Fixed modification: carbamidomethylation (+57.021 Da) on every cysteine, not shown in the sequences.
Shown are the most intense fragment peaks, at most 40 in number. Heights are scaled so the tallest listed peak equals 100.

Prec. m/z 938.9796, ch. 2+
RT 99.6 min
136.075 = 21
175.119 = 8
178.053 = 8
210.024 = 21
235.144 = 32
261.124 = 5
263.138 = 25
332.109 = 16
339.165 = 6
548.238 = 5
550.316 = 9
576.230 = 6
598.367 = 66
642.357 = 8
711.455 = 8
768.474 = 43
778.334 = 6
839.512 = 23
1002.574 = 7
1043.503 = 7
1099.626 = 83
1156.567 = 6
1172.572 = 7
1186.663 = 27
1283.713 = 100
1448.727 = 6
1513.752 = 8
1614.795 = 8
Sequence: VYTDDPSPYAGLPVQVR
Reliability: high, 99%
Formula: C85H129N21O27; Explained intensity: 88%; Bonds covered: 11 of 16; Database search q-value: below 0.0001; Protein's organism: Pseudomonas aeruginosa; Order taken from the database: V1-Y2, P13-V16
Ions assigned: 1283.71 y12, 1099.63 y10, 598.37 y5, 768.47 y7, 235.14 a2, 1186.66 y11, 263.14 b2, 839.51 y8, 136.08 imm Y, 332.11 internal TDD, 550.32 y10^2+, 1513.75 y14, 1614.80 y15, 175.12 y1, 711.46 y6, 642.36 y12^2+, 1002.57 y9, 576.23 b5-H2O, 778.33 b7, 261.12 internal PY

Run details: Organism of origin: Pseudomonas aeruginosa PAO1. The sample: strain: PAO1; material: cell lysate; medium: iron-starvation medium. Peptides were generated by digestion with trypsin. MS used: Q Exactive.